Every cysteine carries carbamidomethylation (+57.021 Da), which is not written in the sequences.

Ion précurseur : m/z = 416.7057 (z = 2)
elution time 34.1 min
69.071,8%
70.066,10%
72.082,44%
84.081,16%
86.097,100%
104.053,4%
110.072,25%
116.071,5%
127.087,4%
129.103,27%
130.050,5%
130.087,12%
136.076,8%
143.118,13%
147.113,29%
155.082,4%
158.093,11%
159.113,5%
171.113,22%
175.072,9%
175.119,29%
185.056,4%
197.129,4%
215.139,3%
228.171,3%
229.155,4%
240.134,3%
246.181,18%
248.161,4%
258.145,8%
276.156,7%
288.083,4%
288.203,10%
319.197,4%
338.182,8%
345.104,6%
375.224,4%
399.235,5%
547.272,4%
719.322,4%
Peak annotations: 147.113 y1, 276.156 y2, 375.224 y3, 547.272 y5, 719.322 y7, 171.113 b2, 129.103 y1-18, 130.087 y1-17, 143.118 a2, 258.145 a3, 288.083 internal DGD, 345.104 internal GDGD, 72.082 immonium V, 84.081 immonium K-17, 86.097 immonium L/I
Ranking:
1) IGDGDVEK [confident, 99%]
PTMs: none; Chemical formula: C34H57N9O15; Precursor neutral mass: 831.397 Da; Residues whose order the peaks leave open: G4-D5

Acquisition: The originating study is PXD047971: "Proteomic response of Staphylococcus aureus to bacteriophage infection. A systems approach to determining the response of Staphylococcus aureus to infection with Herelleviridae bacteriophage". The sample was taken from Staphylococcus aureus. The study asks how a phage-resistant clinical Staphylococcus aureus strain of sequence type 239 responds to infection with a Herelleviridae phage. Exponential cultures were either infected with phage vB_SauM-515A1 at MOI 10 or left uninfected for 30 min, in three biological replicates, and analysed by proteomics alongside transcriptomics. Sample conditions: strain: SA191REV (sequence type 239); material: cells; medium: LB. Peptides were produced with trypsin as the protease. The instrument in this experiment was Q Exactive HF.